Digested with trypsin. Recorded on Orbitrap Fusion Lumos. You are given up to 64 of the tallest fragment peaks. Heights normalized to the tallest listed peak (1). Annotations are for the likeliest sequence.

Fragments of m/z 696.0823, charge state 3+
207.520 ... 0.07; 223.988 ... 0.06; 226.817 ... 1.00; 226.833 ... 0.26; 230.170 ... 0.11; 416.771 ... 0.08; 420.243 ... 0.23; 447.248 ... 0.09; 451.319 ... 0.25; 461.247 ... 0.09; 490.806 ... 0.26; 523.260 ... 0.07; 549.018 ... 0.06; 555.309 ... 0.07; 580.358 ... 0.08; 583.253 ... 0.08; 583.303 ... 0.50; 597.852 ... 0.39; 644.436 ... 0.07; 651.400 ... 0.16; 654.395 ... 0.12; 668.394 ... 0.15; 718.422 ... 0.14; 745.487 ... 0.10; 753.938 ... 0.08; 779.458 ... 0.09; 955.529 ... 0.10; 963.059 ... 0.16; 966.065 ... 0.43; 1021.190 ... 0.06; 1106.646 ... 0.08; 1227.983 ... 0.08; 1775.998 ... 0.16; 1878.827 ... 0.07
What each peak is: y1 at 451.319 | y2 at 580.358 | y3 at 651.400 | y4 at 779.458 | y7 at 1106.646 | b4 2+ at 490.806 | b6 2+ at 597.852 | b7 2+ at 654.395 | b8 2+ at 718.422 | b9 2+ at 753.938
Rank 1: (tmtpro)-K(tmtpro)GADVDLQAEK(tmtpro) 0.99
Modifications: a TMTpro tag on the N-terminus, a TMTpro tag on K1 and a TMTpro tag on K11
Mass error: -0.0 ppm
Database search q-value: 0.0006
Stretches of unproven order: K1-D4, V5-D6